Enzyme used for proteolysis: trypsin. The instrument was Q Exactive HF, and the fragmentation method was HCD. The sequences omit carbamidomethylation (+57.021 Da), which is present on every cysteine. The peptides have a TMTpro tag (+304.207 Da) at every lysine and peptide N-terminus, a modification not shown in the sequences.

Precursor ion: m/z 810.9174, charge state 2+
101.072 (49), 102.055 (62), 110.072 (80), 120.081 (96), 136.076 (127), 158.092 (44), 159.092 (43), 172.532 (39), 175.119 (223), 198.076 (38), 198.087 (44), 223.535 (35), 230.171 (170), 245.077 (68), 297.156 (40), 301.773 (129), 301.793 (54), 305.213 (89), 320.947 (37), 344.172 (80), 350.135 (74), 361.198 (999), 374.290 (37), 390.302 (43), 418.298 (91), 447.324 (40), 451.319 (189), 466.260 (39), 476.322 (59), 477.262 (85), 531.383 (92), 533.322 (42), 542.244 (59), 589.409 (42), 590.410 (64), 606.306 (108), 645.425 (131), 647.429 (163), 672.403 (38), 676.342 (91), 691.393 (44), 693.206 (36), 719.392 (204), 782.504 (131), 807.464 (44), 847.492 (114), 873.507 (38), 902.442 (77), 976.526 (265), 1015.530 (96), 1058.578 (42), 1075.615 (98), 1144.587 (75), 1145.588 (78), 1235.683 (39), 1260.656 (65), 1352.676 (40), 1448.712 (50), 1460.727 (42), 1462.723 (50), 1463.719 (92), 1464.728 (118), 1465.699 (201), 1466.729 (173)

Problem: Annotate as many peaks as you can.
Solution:
175.12	y1 +R
361.20	y2 +W
676.34	y5 +SID
902.44	y7 +PE
1015.53	y8 +L
477.26	b2 +GD
606.31	b3 +E
719.39	b4 +L
158.09	y1-NH3
344.17	y2-NH3
691.39	a4
542.24	internal-PESID
102.06	immonium E
159.09	immonium W
305.21	whole tag

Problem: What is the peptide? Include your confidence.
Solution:
* GDELPESIDWR (0.99)

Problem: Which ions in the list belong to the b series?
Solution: b2, b3 and b4.

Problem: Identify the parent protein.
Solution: Cysteine proteinase RD21A (RD21A, P43297), residues 134 to 144; it is shared, with other genes numbering 2.

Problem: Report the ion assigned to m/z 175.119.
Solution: The m/z 175.119 peak is y1, meaning the last residue (R), charge 1+.

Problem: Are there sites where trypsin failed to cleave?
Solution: No site was missed.